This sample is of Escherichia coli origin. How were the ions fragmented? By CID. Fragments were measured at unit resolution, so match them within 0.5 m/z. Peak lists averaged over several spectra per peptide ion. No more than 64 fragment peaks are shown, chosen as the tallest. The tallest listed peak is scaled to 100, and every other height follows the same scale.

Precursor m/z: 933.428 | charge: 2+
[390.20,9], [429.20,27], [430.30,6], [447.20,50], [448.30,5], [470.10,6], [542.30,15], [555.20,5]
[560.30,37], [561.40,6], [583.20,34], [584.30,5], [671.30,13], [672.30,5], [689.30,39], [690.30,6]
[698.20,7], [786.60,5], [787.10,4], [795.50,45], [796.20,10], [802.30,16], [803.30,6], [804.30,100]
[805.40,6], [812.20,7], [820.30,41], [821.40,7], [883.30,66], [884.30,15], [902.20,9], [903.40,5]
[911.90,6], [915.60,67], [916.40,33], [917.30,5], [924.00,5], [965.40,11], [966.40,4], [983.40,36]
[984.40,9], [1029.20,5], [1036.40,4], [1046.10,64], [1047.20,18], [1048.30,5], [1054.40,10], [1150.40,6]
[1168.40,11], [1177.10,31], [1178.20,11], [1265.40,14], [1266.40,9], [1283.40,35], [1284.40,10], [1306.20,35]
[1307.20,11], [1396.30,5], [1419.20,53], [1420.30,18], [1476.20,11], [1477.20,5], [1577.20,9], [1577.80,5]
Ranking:
1) Q[Gln->pyro-Glu]FPNIDNAYMELGTNR (high)
Monoisotopic mass: 1864.8414 Da
From protein: Glutamine-binding periplasmic protein (glnH, P0AEQ3)
Protein positions: 157-172
Order not shown by the fragments: Q1-F2, P3-N4, N15-R16
Explained peaks: 390.20: y3, 429.20: y4-H2O, 430.30: y4-H2O iso1, 447.20: y4, 448.30: y4 iso1, 470.10: b4, 542.30: y5-H2O, 555.20: a5, 560.30: y5, 561.40: y5 iso1, 583.20: b5, 584.30: b5 iso1, 671.30: y6-H2O, 689.30: y6, 690.30: y6 iso1, 698.20: b6, 802.30: y7-H2O, 804.30: y14++, 812.20: b7, 820.30: y7, 821.40: y7 iso1, 883.30: b8, 884.30: b8 iso1, 965.40: y8-H2O, 983.40: y8, 984.40: y8 iso1, 1029.20: b9-NH3, 1036.40: y9-H2O, 1054.40: y9, 1150.40: y10-H2O, 1168.40: y10, 1265.40: y11-H2O, 1266.40: y11-H2O iso1, 1283.40: y11, 1284.40: y11 iso1, 1577.80: b14